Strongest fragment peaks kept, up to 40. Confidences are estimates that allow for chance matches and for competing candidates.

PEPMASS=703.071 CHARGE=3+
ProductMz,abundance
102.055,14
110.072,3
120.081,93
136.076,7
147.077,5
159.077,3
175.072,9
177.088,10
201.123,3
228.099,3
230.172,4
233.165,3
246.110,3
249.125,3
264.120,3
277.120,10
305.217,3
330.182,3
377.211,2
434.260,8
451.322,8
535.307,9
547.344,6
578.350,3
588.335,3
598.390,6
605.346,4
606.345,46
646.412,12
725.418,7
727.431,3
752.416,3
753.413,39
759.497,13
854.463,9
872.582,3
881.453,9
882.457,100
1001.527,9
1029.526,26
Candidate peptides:
  [+304.2071]-LEVIIEESYEFK[+304.2071] (prob. 98%)
Chemical formula: C86[13C]14H157N15[15N]4O29 | Matched intensity: 33% | Cleavages seen: 7 of 11 | Precursor neutral mass: 2106.191 Da
Interpreted peaks:
| m/z | ion |
|---|---|
| 102.055 | E immonium |
| 120.081 | F immonium |
| 136.076 | Y immonium |
| 305.217 | cleaved tag |
| 451.322 | y_1 |
| 547.344 | b_2 |
| 598.390 | y_2 |
| 646.412 | b_3 |
| 727.431 | y_3 |
| 759.497 | b_4 |
| 872.582 | b_5 |
Likely co-fragmented peptide: [+304.2071]-ETAFEFLSSA (2+, m/z 703.36): y_2 177.088, y_3 264.120, b_2 535.307, b_3 606.345, b_4 753.413, b_5 882.457, b_6 1029.526

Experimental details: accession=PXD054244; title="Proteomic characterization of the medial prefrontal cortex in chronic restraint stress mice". Sample source (organism): Mus musculus. Recorded for this sample: material: medial prefrontal cortex. The proteins were cleaved with trypsin. MS/MS acquired on Orbitrap Fusion Lumos.